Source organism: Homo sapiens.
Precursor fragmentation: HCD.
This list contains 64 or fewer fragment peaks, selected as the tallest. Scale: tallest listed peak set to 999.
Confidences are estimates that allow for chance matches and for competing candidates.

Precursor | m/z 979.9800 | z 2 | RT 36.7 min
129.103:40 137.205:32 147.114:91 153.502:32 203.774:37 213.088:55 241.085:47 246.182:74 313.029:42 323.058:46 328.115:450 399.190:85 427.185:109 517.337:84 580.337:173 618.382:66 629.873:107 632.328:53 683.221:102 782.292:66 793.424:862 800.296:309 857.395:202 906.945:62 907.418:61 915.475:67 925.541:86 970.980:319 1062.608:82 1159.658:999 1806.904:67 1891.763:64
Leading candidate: EEDPDDVPHGHITSLAVK - 99%
PTMs: none | Formula: C84H131N23O31 | Calculated mass: 1957.9381 Da | Matched intensity: 88% | Cleavages seen: 9 of 17 | Source protein: N-alpha-acetyltransferase 10 (NAA10, P41227) | Location: 61-78 | Taxon: Homo sapiens | Stretches of unproven order: E1-D3, P4-D6, G10-I12, S14-A16
Peak identities: 147.114 (y_1); 246.182 (y_2); 517.337 (y_5); 618.382 (y_6); 925.541 (y_9); 1062.608 (y_10); 1159.658 (y_11); 580.337 (y_11 2+); 629.873 (y_12 2+); 793.424 (y_15 2+); 800.296 (b_7); 857.395 (b_16 2+); 129.103 (y_1-H2O); 906.945 (y_17-NH3 2+); 241.085 (b_2-H2O); 683.221 (b_6-H2O); 782.292 (b_7-H2O); 970.980 (precursor-H2O 2+); 213.088 (int(DP)); 328.115 (int(DPD)); 427.185 (int(PDDV))